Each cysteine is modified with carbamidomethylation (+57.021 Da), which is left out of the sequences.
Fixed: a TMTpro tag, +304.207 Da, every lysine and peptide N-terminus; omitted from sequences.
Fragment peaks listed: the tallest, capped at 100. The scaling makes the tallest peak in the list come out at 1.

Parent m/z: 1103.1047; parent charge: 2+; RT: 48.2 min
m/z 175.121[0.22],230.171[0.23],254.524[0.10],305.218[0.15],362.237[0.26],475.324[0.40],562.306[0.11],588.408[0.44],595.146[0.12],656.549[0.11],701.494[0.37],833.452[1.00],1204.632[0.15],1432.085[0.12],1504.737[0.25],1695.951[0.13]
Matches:
* GLLLWNQQDGTLSATQR, 90%
PTMs: only the fixed ones | Elemental formula: C90[13C]7H158N26[15N]2O30 | Backbone bonds with an ion: 6 of 16 | Protein's organism: Mus musculus | Residues the ladder does not order: W5-D9, G10-Q16
Explained peaks: y(1)+ (175.121); whole tag (305.218); b(1)+ (362.237); b(2)+ (475.324); b(3)+ (588.408); b(4)+ (701.494); y(8)+ (833.452); y(13)+ (1504.737)

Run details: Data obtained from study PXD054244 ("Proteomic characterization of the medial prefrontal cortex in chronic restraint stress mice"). The sample was sourced from Mus musculus. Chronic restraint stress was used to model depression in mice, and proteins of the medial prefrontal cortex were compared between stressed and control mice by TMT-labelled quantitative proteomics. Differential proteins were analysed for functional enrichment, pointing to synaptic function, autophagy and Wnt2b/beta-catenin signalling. The sample: material: medial prefrontal cortex. The proteins were cleaved with trypsin. Instrument used: Orbitrap Fusion Lumos.